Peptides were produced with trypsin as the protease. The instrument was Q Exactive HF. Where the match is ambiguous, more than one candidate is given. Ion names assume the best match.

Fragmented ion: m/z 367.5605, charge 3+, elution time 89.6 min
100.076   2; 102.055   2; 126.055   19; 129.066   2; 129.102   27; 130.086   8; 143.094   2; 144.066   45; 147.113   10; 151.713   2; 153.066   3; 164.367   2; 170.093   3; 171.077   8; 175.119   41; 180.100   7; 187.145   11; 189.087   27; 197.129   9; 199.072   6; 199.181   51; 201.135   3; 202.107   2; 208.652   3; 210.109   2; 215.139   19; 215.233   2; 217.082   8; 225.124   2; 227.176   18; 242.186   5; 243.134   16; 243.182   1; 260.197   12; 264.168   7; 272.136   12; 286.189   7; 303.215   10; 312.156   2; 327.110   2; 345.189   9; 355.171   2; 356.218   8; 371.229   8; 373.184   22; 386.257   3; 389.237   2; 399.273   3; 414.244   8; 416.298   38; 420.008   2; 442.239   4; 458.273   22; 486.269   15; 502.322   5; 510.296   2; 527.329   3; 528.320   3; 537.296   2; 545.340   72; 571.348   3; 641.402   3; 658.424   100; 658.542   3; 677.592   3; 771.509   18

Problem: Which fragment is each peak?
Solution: immonium E at 102.055, y1 at 175.119, TL-CO internal at 187.145, a2 at 189.087, TL-H2O internal at 197.129, b2-H2O at 199.072, LL-CO internal at 199.181, y3(2+) at 208.652, TL internal at 215.139, b2 at 217.082, LE-H2O internal at 225.124, LL internal at 227.176, LK internal at 242.186, LE internal at 243.134, y4-H2O(2+) at 264.168, y2-NH3 at 286.189, y2 at 303.215, b3-H2O at 312.156, LLE internal at 356.218, ELK internal at 371.229, y6(2+) at 386.257, y3-NH3 at 399.273, y3 at 416.298, y4-H2O at 527.329, y4-NH3 at 528.320, y4 at 545.340, y5-NH3 at 641.402, y5 at 658.424, y6 at 771.509

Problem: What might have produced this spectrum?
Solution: DTLLLELKR (firm, 99%)

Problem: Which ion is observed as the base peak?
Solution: Ion y5 is the peak at m/z 658.424: the last 5 residues (LELKR), charge 1+.